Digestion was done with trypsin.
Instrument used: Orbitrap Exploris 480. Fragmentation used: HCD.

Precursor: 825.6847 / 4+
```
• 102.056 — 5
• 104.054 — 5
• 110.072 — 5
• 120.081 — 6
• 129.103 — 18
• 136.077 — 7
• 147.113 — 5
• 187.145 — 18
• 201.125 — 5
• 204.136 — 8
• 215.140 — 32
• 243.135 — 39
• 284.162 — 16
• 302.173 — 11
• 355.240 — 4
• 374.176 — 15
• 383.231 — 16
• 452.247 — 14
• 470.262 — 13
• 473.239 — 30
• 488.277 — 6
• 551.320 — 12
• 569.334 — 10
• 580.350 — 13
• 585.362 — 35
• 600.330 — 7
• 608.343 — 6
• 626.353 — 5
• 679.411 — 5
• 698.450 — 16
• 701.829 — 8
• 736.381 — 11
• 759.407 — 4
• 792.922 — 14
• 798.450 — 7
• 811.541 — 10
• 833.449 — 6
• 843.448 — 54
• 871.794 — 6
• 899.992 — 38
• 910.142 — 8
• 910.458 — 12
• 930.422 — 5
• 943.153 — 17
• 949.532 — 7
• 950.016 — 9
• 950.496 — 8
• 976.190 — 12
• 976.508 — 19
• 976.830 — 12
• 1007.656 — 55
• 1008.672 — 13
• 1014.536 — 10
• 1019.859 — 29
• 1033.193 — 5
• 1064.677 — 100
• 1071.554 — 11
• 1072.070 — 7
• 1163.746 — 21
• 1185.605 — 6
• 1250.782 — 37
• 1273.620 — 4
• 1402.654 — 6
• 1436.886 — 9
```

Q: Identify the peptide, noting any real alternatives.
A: LEMVVDDKDIDEVITIIRENAETGKPGDGK
Match confidence: highly likely, 90%

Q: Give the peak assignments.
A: [(102.056, "imm(E)"), (104.054, "imm(M)"), (129.103, "y1-H2O"), (147.113, "y1"), (204.136, "y2"), (215.140, "a2"), (243.135, "b2"), (374.176, "b3"), (473.239, "b4"), (600.330, "y17+++"), (701.829, "b12++"), (736.381, "y14++"), (759.407, "y8"), (792.922, "y15++"), (833.449, "y23+++"), (843.448, "y16++"), (871.794, "y24+++"), (899.992, "y17++"), (910.142, "y25+++"), (943.153, "b25+++"), (949.532, "y18++"), (976.190, "y27+++"), (1019.859, "y28+++"), (1071.554, "y20++"), (1185.605, "y22++"), (1273.620, "b11"), (1402.654, "b12")]
Another precursor seems to contribute: TLSVSVGPVIIPDILK (2+, m/z 826.01): b3 302.173, b5 488.277, y5 585.362, y6 698.450, y9 1007.656, y10 1064.677, y11 1163.746, y12 1250.782, y14 1436.886